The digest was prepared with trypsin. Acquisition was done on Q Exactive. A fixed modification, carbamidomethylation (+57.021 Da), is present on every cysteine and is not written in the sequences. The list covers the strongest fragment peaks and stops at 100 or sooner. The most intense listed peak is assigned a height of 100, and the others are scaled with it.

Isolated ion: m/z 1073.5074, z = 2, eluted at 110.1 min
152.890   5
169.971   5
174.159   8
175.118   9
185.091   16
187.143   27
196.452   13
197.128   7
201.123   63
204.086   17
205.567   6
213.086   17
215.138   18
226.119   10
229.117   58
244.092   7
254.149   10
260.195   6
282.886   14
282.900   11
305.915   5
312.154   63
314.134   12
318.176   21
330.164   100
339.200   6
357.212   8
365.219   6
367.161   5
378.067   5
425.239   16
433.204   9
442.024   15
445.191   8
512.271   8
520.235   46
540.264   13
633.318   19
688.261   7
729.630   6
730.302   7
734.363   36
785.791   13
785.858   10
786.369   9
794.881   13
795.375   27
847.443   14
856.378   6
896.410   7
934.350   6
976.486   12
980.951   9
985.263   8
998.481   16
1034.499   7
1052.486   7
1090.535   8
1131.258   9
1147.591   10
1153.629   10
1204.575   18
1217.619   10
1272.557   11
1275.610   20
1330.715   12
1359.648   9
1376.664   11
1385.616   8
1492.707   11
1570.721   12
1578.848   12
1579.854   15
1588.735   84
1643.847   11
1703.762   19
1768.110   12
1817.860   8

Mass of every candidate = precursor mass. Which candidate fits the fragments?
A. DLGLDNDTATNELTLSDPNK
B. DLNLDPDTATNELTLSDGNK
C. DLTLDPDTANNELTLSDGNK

Candidate C.

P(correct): 99%
Interpreted peaks: 185.091: internal-DP-CO, 187.143: internal-LT-CO, 197.128: internal-LT-H2O, 201.123: a2, 213.086: internal-DP, 215.138: internal-LT, 229.117: b2, 244.092: internal-NE, 312.154: b3-H2O, 314.134: internal-PDT, 318.176: y3, 330.164: b3, 425.239: b4-H2O, 433.204: y4, 520.235: y5, 540.264: b5-H2O, 633.318: y6, 734.363: y7, 785.858: y15-H2O^2, 786.369: y15-NH3^2, 794.881: y15^2, 847.443: y8, 976.486: y9, 1090.535: y10, 1204.575: y11, 1275.610: y12, 1359.648: y13-NH3, 1376.664: y13, 1570.721: y15-H2O, 1588.735: y15, 1703.762: y16